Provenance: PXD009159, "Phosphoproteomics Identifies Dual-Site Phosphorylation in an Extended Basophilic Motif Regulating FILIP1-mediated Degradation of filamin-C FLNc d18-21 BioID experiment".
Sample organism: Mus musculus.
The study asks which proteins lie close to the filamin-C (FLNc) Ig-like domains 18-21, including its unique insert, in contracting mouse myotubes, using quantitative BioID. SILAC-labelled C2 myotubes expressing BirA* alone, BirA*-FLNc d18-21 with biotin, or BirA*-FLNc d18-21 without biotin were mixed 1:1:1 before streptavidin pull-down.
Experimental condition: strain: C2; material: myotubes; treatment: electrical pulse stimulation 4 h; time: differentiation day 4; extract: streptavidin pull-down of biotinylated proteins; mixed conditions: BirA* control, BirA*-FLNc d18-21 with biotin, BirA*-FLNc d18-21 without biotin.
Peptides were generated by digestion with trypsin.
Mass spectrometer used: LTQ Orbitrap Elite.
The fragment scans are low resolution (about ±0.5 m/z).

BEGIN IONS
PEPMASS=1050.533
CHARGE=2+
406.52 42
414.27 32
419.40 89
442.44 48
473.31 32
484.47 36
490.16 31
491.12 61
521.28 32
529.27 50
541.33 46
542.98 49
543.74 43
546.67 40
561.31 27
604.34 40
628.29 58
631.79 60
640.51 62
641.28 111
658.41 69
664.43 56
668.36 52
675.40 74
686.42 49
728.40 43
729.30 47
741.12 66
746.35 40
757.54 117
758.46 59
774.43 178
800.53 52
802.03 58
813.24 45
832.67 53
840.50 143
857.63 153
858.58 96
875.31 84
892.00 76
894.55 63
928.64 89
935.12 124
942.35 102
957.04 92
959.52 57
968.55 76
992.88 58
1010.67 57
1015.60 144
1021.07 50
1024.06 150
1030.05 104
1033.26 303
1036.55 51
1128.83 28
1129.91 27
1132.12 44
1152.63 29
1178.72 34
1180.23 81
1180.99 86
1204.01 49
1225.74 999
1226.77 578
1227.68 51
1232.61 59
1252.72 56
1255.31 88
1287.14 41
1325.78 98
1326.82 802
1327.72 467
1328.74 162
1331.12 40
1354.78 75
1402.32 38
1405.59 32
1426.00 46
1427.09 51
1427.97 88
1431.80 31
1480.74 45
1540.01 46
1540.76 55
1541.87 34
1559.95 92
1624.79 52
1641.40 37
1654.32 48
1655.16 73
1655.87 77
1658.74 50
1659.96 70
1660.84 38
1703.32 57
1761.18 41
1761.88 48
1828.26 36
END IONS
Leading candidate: VAEFNNVTPLSEEEVTSVK[Label:13C(6)15N(2)]
Conf.: 99%
Mods: a heavy SILAC label on K19; Theoretical neutral mass: 2099.0514 Da; Cleavages seen: 9 of 18; From protein: Microtubule-associated protein 4 (Map4, P27546); Precursor neutral mass: 2099.051 Da; Order not fixed by the main ion series: V1-N5, T16-K19
Identified fragments: 442.44 y4 | 541.33 y5 | 928.64 y8 | 1015.60 y9 | 1128.83 y10 | 1225.74 y11 | 1326.82 y12 | 1426.00 y13 | 1540.01 y14 | 561.31 b5 | 675.40 b6 | 774.43 b7 | 1559.95 b14 | 658.41 b6-NH3 | 757.54 b7-NH3 | 857.63 b8-H2O | 419.40 a4 | 758.46 b7-NH3 M+1 | 1226.77 y11 M+1 | 1327.72 y12 M+1 | 1427.09 y13 M+1